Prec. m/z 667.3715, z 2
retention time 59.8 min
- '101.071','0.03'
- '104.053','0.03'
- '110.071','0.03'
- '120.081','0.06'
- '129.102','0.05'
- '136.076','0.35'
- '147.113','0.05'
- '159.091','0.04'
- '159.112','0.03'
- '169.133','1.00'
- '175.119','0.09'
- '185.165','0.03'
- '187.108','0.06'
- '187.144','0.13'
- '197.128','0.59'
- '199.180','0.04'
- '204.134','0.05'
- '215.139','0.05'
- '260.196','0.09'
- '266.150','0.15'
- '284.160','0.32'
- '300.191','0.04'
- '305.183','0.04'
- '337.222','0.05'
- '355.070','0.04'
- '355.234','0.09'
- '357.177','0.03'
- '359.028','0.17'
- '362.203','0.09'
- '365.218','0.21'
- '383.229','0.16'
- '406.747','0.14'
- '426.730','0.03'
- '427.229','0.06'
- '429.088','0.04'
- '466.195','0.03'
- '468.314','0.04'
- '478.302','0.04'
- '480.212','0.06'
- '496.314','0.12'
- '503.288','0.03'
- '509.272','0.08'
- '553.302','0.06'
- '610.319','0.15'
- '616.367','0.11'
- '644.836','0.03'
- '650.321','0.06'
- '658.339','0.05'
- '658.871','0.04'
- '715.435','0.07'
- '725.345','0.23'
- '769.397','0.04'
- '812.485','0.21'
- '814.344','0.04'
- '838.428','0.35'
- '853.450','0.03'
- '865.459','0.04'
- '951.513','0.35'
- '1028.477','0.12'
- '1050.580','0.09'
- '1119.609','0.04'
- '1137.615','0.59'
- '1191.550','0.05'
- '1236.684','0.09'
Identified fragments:
immonium F: 120.081
y1-H2O: 129.102
y1: 147.113
a2: 169.133
y2-NH3: 187.108
b2: 197.128
y2: 204.134
b3-H2O: 266.150
b3: 284.160
int. SVL: 300.191
y3: 305.183
a4: 355.234
y4: 362.203
b4-H2O: 365.218
b4: 383.229
a5: 468.314
b5-H2O: 478.302
b5: 496.314
y5: 509.272
y6: 610.319
y7: 725.345
y8: 838.428
y9: 951.513
y10: 1050.580
y11-H2O: 1119.609
y11: 1137.615
y12: 1236.684
Best hit: PVSVLIDTFGTGK
Confidence in the match: confident
Molecular formula: C61H100N14O19 | Theoretical neutral mass: 1332.7289 Da | Matched intensity: 66% | Bonds covered: 12 of 12 | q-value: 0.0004 | Source protein: S-adenosylmethionine synthase (metK, P72871) | Precursor neutral mass: 1332.728 Da | Residues whose order the peaks leave open: none

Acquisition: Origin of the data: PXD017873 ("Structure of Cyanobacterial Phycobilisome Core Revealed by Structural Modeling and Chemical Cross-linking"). The origin of the sample is Synechocystis sp. PCC 6803 substr. GT-S. Sample conditions: treatment: BS3 chemical cross-linking. The protease here was trypsin. Instrument of acquisition: Q Exactive HF.